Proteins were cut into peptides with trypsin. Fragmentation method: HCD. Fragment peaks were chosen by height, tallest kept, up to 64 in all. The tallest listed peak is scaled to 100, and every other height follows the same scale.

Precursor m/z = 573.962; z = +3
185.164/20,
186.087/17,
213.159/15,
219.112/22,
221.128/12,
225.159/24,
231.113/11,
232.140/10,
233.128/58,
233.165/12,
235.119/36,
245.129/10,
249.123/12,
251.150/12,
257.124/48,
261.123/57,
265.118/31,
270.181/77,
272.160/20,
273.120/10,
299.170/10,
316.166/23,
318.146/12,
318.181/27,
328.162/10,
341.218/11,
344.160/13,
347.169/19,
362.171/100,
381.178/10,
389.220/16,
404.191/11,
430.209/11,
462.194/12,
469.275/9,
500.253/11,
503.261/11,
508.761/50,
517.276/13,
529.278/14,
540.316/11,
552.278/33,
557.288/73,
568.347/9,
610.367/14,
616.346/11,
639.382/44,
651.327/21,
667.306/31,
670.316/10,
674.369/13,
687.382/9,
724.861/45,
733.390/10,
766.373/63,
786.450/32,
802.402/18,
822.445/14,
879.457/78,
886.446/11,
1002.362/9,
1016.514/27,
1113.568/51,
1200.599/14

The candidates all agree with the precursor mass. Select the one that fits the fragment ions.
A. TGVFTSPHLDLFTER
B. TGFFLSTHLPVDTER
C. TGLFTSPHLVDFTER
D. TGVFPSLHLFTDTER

Answer C: TGLFTSPHLVDFTER.

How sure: 99%
Fragment annotation: 552.278 (y4), 667.306 (y5), 766.373 (y6), 879.457 (y7), 1016.514 (y8), 508.761 (y8 2+), 1113.568 (y9), 557.288 (y9 2+), 1200.599 (y10), 651.327 (y11 2+), 724.861 (y12 2+), 272.160 (b3), 500.253 (y8-NH3 2+), 318.181 (internal GLF), 362.171 (internal VDF)